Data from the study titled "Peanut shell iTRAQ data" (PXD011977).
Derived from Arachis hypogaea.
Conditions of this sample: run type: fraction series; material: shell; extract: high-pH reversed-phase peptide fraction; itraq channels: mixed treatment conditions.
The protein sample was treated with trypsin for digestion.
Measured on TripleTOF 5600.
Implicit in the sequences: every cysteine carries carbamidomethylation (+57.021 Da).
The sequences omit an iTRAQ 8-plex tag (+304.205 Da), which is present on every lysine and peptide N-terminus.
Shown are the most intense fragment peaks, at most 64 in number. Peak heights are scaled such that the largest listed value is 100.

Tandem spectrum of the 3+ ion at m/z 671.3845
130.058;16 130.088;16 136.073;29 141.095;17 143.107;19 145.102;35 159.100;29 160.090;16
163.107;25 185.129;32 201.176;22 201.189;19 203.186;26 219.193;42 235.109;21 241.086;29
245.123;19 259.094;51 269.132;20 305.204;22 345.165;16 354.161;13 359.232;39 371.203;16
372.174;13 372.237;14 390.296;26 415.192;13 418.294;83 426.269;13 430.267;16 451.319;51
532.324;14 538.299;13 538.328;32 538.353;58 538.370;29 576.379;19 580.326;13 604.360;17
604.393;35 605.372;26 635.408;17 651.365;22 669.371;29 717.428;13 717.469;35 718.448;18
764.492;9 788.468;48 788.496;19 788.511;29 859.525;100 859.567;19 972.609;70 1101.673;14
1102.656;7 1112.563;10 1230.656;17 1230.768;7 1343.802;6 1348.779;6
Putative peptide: IWLAAIEELMSK
Conf.: 0.99
Molecular formula: C79[13C]14H154N20[15N]2O24S; Calculated monoisotopic mass: 2011.1637 Da; Precursor error: -15.9 ppm; Intensity explained: 31%; Bonds covered: 9 of 11; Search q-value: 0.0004; Precursor neutral mass: 2011.132 Da; Stretches of unproven order: W2-L3, E8-L9
Fragment assignments: 390.296 (a1); 418.294 (b1); 451.319 (y1); 538.353 (y2); 576.379 (a2); 717.469 (b3); 788.496 (b4); 859.525 (b5); 972.609 (b6); 1101.673 (b7); 1343.802 (b9)